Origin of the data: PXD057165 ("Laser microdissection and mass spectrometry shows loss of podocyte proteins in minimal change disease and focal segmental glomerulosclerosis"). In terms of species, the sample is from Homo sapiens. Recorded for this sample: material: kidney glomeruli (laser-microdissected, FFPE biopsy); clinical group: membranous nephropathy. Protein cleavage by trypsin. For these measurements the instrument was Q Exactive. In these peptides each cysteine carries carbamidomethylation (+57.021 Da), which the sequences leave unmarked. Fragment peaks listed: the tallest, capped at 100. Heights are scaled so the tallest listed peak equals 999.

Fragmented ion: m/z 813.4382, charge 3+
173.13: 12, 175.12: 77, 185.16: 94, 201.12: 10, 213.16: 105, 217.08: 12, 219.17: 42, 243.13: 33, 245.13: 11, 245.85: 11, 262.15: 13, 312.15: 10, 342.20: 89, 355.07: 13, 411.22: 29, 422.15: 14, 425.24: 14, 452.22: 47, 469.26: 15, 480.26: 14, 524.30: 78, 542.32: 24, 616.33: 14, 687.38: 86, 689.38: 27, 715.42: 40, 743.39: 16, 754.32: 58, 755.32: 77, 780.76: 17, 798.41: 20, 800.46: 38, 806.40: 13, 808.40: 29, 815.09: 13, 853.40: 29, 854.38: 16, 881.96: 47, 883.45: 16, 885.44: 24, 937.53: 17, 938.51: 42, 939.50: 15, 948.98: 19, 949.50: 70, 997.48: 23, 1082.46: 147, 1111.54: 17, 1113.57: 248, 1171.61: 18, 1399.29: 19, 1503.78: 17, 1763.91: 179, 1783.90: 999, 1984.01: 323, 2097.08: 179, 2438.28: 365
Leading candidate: VLELSIPASAEQIQHLAGAIAER plus a sodium ion in place of a proton (+21.982 Da), site not determined (prob. 0.90)
From protein: Laminin subunit beta-2 (LAMB2, P55268)
Location: 1540-1562
Measured neutral mass: 2437.293 Da
Peak identities:
LS-CO internal	173.13
y1	175.12
a2	185.16
LS internal	201.12
b2	213.16
LE internal	243.13
b3	342.20
y9^2+	469.26
b5-H2O	524.30
b5	542.32
y6	616.33
y7	687.38
y8	800.46
y15^2+	808.40
y17-H2O^2+	883.45
y9	937.53
y18^2+	948.98
y21^2+	1113.57
y17	1783.90
y19	1984.01
y20	2097.08
parent	2438.28